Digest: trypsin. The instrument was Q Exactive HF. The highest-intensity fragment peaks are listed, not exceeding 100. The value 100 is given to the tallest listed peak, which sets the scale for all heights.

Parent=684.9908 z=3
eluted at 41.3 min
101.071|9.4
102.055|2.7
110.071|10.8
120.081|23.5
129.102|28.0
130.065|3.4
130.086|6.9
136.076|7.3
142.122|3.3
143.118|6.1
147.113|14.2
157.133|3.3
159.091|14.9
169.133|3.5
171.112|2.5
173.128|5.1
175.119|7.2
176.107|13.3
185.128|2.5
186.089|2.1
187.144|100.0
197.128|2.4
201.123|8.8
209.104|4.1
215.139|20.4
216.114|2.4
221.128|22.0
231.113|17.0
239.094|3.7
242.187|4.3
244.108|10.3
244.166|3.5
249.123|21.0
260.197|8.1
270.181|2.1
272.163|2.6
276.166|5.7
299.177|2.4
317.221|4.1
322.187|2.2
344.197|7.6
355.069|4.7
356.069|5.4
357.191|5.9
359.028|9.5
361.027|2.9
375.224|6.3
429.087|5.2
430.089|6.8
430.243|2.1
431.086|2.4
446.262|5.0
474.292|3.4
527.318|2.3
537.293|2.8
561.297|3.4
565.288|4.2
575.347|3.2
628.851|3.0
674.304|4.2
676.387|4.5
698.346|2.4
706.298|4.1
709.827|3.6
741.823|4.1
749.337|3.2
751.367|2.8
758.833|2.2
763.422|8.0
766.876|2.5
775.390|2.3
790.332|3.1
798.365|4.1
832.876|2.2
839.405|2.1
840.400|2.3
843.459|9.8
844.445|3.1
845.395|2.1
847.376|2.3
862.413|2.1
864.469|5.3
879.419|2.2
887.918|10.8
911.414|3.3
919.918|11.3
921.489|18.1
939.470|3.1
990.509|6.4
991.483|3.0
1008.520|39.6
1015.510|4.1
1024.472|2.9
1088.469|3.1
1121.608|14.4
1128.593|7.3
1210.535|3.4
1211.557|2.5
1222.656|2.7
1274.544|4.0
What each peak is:
| m/z | ion |
|---|---|
| 147.113 | y1 +K |
| 260.197 | y2 +I |
| 317.221 | y3 +G |
| 446.262 | y4 +E |
| 698.346 | y6 +HD |
| 1088.469 | y9 +NEM(ox) |
| 1274.544 | y10 +W |
| 706.298 | y11++ +H |
| 741.823 | y12++ +A |
| 798.365 | y13++ +I |
| 919.918 | y15++ +GW |
| 215.139 | b2 +TI |
| 272.163 | b3 +G |
| 129.102 | y1-H2O |
| 130.086 | y1-NH3 |
| 242.187 | y2-H2O |
| 1024.472 | y9-CH4SO |
| 674.304 | y11-CH4SO++ |
| 709.827 | y12-CH4SO++ |
| 887.918 | y15-CH4SO++ |
| 911.414 | y15-NH3++ |
| 197.128 | b2-H2O |
| 187.144 | a2 |
| 244.166 | a3 |
| 322.187 | IAH internal |
| 357.191 | IGW internal |
| 102.055 | Imm-E |
| 110.071 | Imm-H |
| 159.091 | Imm-W |
Interpretation: TIGWIAHWNEM(ox)HDEGIK (99%)
Modifications: oxidation on M11; Precursor error: -0.9 ppm; Share of listed intensity explained: 40%; Precursor neutral mass: 2051.951 Da